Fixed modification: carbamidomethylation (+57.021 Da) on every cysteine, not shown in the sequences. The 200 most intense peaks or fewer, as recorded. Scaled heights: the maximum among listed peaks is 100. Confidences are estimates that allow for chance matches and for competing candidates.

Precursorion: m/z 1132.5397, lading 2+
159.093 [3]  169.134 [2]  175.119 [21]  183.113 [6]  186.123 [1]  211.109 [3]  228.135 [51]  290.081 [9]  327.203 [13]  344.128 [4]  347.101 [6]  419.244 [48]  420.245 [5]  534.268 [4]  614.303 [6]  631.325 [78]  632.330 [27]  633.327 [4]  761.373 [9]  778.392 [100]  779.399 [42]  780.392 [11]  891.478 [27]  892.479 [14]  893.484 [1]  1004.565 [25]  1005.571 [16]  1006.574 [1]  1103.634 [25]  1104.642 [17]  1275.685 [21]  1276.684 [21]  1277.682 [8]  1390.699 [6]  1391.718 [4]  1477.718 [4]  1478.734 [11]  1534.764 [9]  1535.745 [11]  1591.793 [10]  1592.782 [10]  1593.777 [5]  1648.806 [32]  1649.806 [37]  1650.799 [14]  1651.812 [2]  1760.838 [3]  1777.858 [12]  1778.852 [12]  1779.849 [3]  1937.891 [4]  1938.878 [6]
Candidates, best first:
#1 LNVCEGGGSDGDVLIFPDMIR (near certain, 99%)
Chemical formula: C96H154N26O33S2
Monoisotopic mass: 2263.0613 Da
Mass error: +1.6 ppm
Cleavages seen: 17 of 20
Ions assigned: 175.119 [y1], 211.109 [b2-NH3], 228.135 [b2], 290.081 [int CE], 327.203 [b3], 344.128 [int PDM], 347.101 [int CEG], 419.244 [y3], 420.245 [y3+i], 534.268 [y4], 614.303 [y5-NH3], 631.325 [y5], 632.330 [y5+i], 761.373 [y6-NH3], 778.392 [y6], 779.399 [y6+i], 891.478 [y7], 892.479 [y7+i], 893.484 [y7+2i], 1004.565 [y8], 1005.571 [y8+i], 1006.574 [y8+2i], 1103.634 [y9], 1104.642 [y9+i], 1275.685 [y11], 1276.684 [y11+i], 1277.682 [y11+2i], 1390.699 [y12], 1477.718 [y13], 1534.764 [y14], 1591.793 [y15], 1648.806 [y16], 1649.806 [y16+i], 1650.799 [y16+2i], 1651.812 [y16+3i], 1760.838 [y17-NH3], 1777.858 [y17], 1778.852 [y17+i], 1779.849 [y17+2i], 1937.891 [y18], 1938.878 [y18+i]

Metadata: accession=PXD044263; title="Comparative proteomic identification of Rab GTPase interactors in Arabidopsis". Source organism: Arabidopsis thaliana. Recorded for this sample: strain: Col-0; material: roots; treatment: naphthyl acetic acid; dose: 5 µM; time: 3 days after treatment (17 days growth); medium: 0.3x Murashige and Skoog, 1% sucrose, liquid; extract: anti-GFP co-immunoprecipitation of crosslinked microsomes. Proteins were subjected to digestion with trypsin. Which instrument? Q Exactive.